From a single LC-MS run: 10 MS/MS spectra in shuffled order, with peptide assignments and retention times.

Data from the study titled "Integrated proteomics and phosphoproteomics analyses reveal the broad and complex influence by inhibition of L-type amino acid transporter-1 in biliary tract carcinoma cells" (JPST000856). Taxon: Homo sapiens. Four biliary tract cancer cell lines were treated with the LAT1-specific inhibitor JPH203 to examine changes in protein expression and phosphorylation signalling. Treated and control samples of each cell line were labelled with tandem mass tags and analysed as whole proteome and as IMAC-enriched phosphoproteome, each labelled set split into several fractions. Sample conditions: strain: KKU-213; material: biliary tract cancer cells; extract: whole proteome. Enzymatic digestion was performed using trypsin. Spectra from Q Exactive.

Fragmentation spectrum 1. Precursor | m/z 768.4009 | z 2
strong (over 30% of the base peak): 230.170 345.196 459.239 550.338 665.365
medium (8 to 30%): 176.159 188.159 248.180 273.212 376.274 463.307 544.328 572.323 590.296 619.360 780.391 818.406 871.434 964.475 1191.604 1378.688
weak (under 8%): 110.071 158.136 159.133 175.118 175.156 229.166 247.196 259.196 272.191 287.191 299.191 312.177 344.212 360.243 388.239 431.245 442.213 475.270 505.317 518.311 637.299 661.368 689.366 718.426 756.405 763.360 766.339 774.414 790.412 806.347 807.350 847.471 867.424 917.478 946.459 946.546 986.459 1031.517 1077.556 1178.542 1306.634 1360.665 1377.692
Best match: (tmt)-N(deam)NLPSN(deam)DSSK(tmt), 0.98
Annotated peaks: y1 at 376.274 | y2 at 463.307 | y3 at 550.338 | y4 at 665.365 | y5 at 780.391 | y6 at 867.424 | y7 at 964.475 | y8 at 1077.556 | y9 at 1191.604 | b1 at 345.196 | b2 at 459.239 | b3 at 572.323 | b5 at 756.405 | b6 at 871.434 | b7 at 986.459 | y5-NH3 at 763.360 | y7-H2O at 946.459 | b2-NH3 at 442.213 | a2 at 431.245 | a3 at 544.328 | whole tag at 230.170
Recorded at 58.3 min

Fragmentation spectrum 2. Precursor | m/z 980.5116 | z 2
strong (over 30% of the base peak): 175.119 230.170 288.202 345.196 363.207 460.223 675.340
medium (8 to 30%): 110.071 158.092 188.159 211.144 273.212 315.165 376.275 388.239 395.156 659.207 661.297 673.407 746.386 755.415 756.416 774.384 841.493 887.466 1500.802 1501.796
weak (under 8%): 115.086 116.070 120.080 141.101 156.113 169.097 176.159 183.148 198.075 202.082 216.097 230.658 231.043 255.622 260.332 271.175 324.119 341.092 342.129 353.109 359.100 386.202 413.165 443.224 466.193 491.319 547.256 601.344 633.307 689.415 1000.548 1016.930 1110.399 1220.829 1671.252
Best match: (tmt)-DN(deam)SNIILLGDSQGDLR, 0.99
Annotated peaks: y1 at 175.119 | y2 at 288.202 | y6 at 675.340 | b1 at 345.196 | b2 at 460.223 | b3 at 547.256 | b4 at 661.297 | b5 at 774.384 | b6 at 887.466 | b7 at 1000.548 | y1-NH3 at 158.092 | y2-NH3 at 271.175 | y3-NH3 at 386.202 | y4-NH3 at 443.224 | a4 at 633.307 | a5 at 746.386 | internal SN at 202.082 | internal SQ at 216.097 | internal SNI at 315.165 | whole tag at 230.170
Recorded at 103.0 min

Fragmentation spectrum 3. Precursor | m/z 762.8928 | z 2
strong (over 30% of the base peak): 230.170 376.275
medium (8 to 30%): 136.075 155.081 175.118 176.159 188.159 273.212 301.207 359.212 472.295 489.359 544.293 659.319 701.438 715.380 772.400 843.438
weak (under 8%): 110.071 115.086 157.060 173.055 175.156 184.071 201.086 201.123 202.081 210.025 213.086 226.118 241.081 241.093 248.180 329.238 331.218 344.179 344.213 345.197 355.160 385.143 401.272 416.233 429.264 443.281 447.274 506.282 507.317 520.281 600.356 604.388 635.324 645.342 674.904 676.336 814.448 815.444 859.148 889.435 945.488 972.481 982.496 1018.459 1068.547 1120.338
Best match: (tmt)-AQN(deam)DVMEMK(tmt), 0.99
Annotated peaks: y1 at 376.275 | y2 at 507.317 | b1 at 301.207 | b2 at 429.264 | b3 at 544.293 | b4 at 659.319 | b6 at 889.435 | b7 at 1018.459 | a1 at 273.212 | a2 at 401.272 | whole tag at 230.170
Recorded at 78.6 min

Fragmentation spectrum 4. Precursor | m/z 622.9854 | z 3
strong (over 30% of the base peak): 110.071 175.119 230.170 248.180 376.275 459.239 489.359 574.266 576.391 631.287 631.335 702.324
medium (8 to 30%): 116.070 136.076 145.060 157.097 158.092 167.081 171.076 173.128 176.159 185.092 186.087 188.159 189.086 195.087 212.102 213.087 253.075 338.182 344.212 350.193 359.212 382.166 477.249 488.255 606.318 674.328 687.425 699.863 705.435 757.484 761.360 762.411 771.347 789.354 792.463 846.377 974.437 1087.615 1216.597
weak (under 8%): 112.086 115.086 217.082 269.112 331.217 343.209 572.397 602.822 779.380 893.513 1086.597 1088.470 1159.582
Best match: (tmt)-NDN(deam)GASGQTSESIK(tmt), 0.99
Annotated peaks: y1 at 376.275 | y2 at 489.359 | y3 at 576.391 | y4 at 705.435 | y5 at 792.463 | y6 at 893.513 | b1 at 344.212 | b2 at 459.239 | b3 at 574.266 | b4 at 631.287 | b5 at 702.324 | b6 at 789.354 | b7 at 846.377 | b8 at 974.437 | y4-H2O at 687.425 | b6-H2O at 771.347 | a5 at 674.328 | a6 at 761.360 | whole tag at 230.170
Recorded at 53.8 min

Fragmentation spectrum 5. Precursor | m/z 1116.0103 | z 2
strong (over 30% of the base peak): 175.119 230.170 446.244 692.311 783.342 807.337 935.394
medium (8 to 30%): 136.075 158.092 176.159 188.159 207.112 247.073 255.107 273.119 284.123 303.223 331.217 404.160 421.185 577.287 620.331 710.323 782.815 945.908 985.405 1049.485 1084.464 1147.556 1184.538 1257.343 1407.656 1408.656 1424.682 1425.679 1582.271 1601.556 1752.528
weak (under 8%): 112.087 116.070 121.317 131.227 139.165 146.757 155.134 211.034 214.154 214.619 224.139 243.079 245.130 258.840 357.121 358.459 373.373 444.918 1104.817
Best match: (tmt)-TDMDN(deam)QIVVSDYAQMDR, 0.99
Annotated peaks: y1 at 175.119 | y3 at 421.185 | y6 at 783.342 | y8 at 985.405 | y9 at 1084.464 | y12 at 1424.682 | b1 at 331.217 | b2 at 446.244 | b3 at 577.287 | b4 at 692.311 | b5 at 807.337 | b6 at 935.394 | b8 at 1147.556 | y1-NH3 at 158.092 | y2-NH3 at 273.119 | y3-NH3 at 404.160 | y12-NH3 at 1407.656 | a1 at 303.223 | internal DM at 247.073 | Imm-R-NH3 at 112.087 | Imm-Y at 136.075 | whole tag at 230.170 | y12-NH3 M+1 at 1408.656 | y12 M+1 at 1425.679
Recorded at 97.4 min

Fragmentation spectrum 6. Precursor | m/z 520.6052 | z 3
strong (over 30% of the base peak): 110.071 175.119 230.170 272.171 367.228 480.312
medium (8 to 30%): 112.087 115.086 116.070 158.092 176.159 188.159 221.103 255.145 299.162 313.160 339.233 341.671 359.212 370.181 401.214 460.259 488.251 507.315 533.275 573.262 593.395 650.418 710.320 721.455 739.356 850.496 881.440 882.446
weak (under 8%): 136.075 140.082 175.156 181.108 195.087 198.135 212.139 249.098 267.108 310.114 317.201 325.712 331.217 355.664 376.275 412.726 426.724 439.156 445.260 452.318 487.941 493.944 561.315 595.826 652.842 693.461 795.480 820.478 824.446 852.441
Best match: (tmt)-HLLGAEHGDEPR, 0.90
Annotated peaks: y1 at 175.119 | y2 at 272.171 | y3 at 401.214 | y5 at 573.262 | y6 at 710.320 | y6^2 at 355.664 | b1 at 367.228 | b2 at 480.312 | b3 at 593.395 | b4 at 650.418 | b4^2 at 325.712 | b5 at 721.455 | b6 at 850.496 | y1-NH3 at 158.092 | y2-NH3 at 255.145 | a1 at 339.233 | a2 at 452.318 | a5 at 693.461 | internal HG at 195.087 | internal EH-H2O at 249.098 | internal EH at 267.108 | internal HGD at 310.114 | internal EHGD at 439.156 | Imm-H at 110.071 | Imm-R-NH3 at 112.087 | whole tag at 230.170
Recorded at 45.1 min

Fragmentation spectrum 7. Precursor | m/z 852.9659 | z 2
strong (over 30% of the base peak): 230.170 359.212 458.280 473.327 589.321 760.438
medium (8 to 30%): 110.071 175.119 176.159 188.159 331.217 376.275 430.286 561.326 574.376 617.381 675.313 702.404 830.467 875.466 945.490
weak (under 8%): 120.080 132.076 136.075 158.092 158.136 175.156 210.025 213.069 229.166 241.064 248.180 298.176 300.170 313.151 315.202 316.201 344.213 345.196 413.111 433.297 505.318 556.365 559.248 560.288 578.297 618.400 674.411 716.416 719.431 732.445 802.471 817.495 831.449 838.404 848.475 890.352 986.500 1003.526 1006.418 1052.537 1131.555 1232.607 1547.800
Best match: (tmt)-EVMLQN(deam)GETPK(tmt), 0.99
Annotated peaks: y1 at 376.275 | y2 at 473.327 | y3 at 574.376 | y5 at 760.438 | y6 at 875.466 | y7 at 1003.526 | b1 at 359.212 | b2 at 458.280 | b3 at 589.321 | b4 at 702.404 | b5 at 830.467 | b6 at 945.490 | b8 at 1131.555 | b9 at 1232.607 | y3-H2O at 556.365 | y7-NH3 at 986.500 | a1 at 331.217 | a2 at 430.286 | a3 at 561.326 | a4 at 674.411 | a5 at 802.471 | whole tag at 230.170
Recorded at 78.0 min

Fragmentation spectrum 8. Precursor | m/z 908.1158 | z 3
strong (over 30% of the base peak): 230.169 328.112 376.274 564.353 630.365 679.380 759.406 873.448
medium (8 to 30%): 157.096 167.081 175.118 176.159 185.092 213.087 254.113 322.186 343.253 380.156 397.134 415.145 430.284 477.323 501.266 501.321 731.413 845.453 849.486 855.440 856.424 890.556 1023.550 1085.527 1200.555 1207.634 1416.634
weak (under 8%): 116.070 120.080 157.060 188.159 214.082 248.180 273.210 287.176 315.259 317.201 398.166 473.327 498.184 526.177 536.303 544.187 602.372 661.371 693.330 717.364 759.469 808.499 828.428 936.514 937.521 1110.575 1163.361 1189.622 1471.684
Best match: (tmt)-LSAEENPDDSEVPSSSGIN(deam)STK(tmt), 0.99
Annotated peaks: y1 at 376.274 | y2 at 477.323 | y3 at 564.353 | y4 at 679.380 | y6 at 849.486 | y7 at 936.514 | y8 at 1023.550 | y9 at 1110.575 | y10 at 1207.634 | b1 at 343.253 | b2 at 430.284 | b3 at 501.321 | b4 at 630.365 | b5 at 759.406 | b6 at 873.448 | b8 at 1085.527 | b9 at 1200.555 | b11 at 1416.634 | y4-H2O at 661.371 | y10-H2O at 1189.622 | b6-H2O at 855.440 | b6-NH3 at 856.424 | a1 at 315.259 | a3 at 473.327 | a4 at 602.372 | a5 at 731.413 | a6 at 845.453 | internal PS-CO at 157.096 | internal PS-H2O at 167.081 | internal PS at 185.092 | internal PD at 213.087 | internal PDD at 328.112 | internal PDDS at 415.145 | internal PDDSE at 544.187 | whole tag at 230.169 | y7 M+1 at 937.521
Recorded at 84.0 min

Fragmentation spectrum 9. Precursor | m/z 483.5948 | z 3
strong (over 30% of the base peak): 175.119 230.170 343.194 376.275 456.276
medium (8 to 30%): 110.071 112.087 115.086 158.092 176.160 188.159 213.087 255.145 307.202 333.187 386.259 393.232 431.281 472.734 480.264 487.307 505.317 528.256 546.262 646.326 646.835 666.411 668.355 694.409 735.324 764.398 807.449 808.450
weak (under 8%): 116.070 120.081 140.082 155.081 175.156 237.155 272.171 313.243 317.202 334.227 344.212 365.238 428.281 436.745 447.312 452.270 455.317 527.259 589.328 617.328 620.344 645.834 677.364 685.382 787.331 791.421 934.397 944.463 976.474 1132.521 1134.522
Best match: (tmt)-SRPN(deam)SGDEK(tmt), 0.99
Annotated peaks: y1 at 376.275 | y2 at 505.317 | y3 at 620.344 | y4 at 677.364 | y5 at 764.398 | y7 at 976.474 | b1 at 317.202 | b2^2 at 237.155 | b4 at 685.382 | b4^2 at 343.194 | b7 at 944.463 | b7^2 at 472.734 | y2-H2O at 487.307 | b2-NH3 at 456.276 | b4-NH3 at 668.355 | b8-H2O^2 at 528.256 | Imm-R-NH3 at 112.087 | whole tag at 230.170
Recorded at 36.0 min

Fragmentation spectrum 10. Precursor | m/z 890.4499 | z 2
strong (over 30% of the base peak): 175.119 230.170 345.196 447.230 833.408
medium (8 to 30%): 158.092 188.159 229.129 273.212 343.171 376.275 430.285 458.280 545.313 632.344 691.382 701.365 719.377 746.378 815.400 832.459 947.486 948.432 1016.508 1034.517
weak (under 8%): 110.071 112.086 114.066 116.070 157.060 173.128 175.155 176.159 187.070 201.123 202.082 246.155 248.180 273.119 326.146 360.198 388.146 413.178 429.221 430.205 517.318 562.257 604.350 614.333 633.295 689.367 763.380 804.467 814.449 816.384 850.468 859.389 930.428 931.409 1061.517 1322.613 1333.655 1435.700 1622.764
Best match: (tmt)-DISSSLN(deam)SLADSNAR, 0.99
Annotated peaks: y1 at 175.119 | y2 at 246.155 | y3 at 360.198 | y4 at 447.230 | y5 at 562.257 | y6 at 633.295 | y7 at 746.378 | y8 at 833.408 | y9 at 948.432 | y10 at 1061.517 | y13 at 1322.613 | y14 at 1435.700 | b1 at 345.196 | b2 at 458.280 | b3 at 545.313 | b4 at 632.344 | b5 at 719.377 | b6 at 832.459 | b7 at 947.486 | b8 at 1034.517 | b11 at 1333.655 | y1-NH3 at 158.092 | y2-NH3 at 229.129 | y3-NH3 at 343.171 | y4-H2O at 429.221 | y4-NH3 at 430.205 | y8-H2O at 815.400 | y8-NH3 at 816.384 | y9-H2O at 930.428 | y9-NH3 at 931.409 | b4-H2O at 614.333 | b5-H2O at 701.365 | b6-H2O at 814.449 | b8-H2O at 1016.508 | a2 at 430.285 | a3 at 517.318 | a4 at 604.350 | a5 at 691.382 | a6 at 804.467 | internal IS-CO at 173.128 | internal AD at 187.070 | internal IS at 201.123 | internal SN at 202.082 | internal SNA at 273.119 | internal ADSN at 388.146 | Imm-R-NH3 at 112.086 | whole tag at 230.170
Recorded at 78.4 min